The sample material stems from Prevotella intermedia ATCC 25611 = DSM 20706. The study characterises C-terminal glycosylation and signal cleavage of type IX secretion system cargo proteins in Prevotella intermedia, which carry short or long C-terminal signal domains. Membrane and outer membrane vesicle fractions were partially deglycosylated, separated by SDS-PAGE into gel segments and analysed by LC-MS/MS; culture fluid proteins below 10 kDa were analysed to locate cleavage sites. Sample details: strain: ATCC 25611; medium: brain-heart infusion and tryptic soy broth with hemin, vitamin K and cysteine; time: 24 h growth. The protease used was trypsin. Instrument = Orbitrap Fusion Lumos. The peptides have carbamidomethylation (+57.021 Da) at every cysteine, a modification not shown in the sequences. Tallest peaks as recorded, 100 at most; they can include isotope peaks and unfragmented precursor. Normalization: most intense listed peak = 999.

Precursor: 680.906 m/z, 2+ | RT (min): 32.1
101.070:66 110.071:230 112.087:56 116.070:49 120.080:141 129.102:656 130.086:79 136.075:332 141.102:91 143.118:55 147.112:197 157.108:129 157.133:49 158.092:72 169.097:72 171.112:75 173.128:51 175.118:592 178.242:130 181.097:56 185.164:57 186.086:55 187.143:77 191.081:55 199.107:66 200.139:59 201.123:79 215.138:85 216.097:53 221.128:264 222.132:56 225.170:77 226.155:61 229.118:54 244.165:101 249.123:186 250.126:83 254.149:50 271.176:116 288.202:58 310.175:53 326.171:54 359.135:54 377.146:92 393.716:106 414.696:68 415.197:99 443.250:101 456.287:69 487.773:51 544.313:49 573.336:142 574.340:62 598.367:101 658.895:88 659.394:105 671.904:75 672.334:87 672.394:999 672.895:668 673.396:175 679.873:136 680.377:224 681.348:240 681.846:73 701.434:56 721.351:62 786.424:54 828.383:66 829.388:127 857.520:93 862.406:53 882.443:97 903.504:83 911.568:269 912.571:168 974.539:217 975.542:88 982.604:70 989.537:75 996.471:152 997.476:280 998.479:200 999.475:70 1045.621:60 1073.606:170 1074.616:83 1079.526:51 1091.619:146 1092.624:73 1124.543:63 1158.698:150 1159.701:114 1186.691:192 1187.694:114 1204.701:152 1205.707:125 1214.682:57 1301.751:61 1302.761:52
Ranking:
* RLYAQATVAVLR - 0.99
Theoretical neutral mass: 1359.7987 Da | Neutral mass: 1359.797 Da | Stretches of unproven order: Y3-A4, Q5-V8
Assigned peaks:
- immonium Q, 101.070
- immonium R-NH3, 112.087
- immonium Y, 136.075
- y1-H2O, 157.108
- y1-NH3, 158.092
- y1, 175.118
- y2-NH3, 271.176
- y2, 288.202
- b7-H2O^2, 393.716
- b8-H2O^2, 443.250
- b9^2, 487.773
- prec-H2O^2, 671.904
- prec-NH3^2, 672.394
- prec-NH3^2 iso1, 672.895
- prec-NH3^2 iso2, 673.396
- b7-H2O, 786.424
- y8, 857.520
- b8, 903.504
- b9, 974.539
- b9 iso1, 975.542
- b10, 1073.606
- b10 iso1, 1074.616
- y10, 1091.619
- y10 iso1, 1092.624
- a11, 1158.698
- a11 iso1, 1159.701
- b11, 1186.691
- b11 iso1, 1187.694
- y11, 1204.701
- y11 iso1, 1205.707